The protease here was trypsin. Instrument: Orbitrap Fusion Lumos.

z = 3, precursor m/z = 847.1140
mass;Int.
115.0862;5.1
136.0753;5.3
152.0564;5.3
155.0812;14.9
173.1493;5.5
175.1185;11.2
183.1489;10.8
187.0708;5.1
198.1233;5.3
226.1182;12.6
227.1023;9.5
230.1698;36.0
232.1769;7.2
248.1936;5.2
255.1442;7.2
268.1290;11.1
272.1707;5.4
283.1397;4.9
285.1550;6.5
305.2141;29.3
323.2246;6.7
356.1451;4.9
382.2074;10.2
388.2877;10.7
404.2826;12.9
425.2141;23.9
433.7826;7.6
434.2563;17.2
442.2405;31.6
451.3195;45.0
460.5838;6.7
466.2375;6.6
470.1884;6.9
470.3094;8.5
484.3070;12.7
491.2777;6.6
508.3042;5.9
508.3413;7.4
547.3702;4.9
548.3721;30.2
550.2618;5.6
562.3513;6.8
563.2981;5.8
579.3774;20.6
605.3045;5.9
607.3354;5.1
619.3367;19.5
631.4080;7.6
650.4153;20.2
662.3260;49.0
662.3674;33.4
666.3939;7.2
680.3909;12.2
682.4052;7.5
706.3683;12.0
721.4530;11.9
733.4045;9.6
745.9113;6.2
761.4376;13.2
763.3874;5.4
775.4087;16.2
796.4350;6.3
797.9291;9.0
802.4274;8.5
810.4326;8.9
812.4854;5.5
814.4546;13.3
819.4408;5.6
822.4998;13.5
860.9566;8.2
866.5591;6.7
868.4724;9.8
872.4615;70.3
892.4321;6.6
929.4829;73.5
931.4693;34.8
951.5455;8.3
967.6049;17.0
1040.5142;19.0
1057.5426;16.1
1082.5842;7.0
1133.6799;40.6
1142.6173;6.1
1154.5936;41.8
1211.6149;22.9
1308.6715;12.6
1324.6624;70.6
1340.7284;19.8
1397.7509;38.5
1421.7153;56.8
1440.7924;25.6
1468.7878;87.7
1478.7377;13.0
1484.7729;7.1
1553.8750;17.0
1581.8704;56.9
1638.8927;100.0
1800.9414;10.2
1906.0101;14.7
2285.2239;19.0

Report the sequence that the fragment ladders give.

With m/z 847.1140 and charge 3+, the precursor has a neutral mass of 2538.320 Da.

Series: y; read from: C-terminus; start: water plus a proton (19.018):
y1 451.3195: +432.3017 = K(+304.21)
y2 579.3774: +128.0579 = Q
y3 650.4153: +71.0379 = A
y4 721.4530: +71.0377 = A
y5 822.4998: +101.0468 = T
y6 951.5455: +129.0457 = E
y7 1082.5842: +131.0387 = M
y8 1211.6149: +129.0307 = E
y9 1308.6715: +97.0566 = P
Difference between MH+ and the last y ion: 1230.66 = an open gap

b ladder from the N-terminus, baseline proton = 1.007:
b2 866.5591: +865.5518 = a gap, perhaps E + K(+304.21), after taking off the terminal +304.21
b3 967.6049: +101.0458 = T

Given the precursor mass, the b ion at 967.6049 and the y ion at 1308.6715 break bonds that are 264.06 apart: an open gap

Putting the steps together: [865.5518]T[264.06]PEMETAAQK[+304.2071]. This is not a full sequence.

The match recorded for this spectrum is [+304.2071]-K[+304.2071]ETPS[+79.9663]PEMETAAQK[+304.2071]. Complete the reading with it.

Gap 865.5518 -> [+304.2071]-K[+304.2071]E (865.552)
Gap 264.06 -> PS[+79.9663] (264.051)
Peptide mass: 2538.322 Da (calculated).

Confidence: 99%
Explained peaks:
305.2141,tag ion
433.7826,b2^2
451.3195,y1
484.3070,b3^2
562.3513,y2-NH3
579.3774,y2
650.4153,y3
680.3909,b7-H3PO4^2
721.4530,y4
745.9113,b8-H3PO4^2
810.4326,b9-H3PO4^2
814.4546,prec-H3PO4^3
822.4998,y5
860.9566,b10-H3PO4^2
866.5591,b2
951.5455,y6
967.6049,b3
1082.5842,y7
1133.6799,b5-H3PO4
1211.6149,y8
1308.6715,y9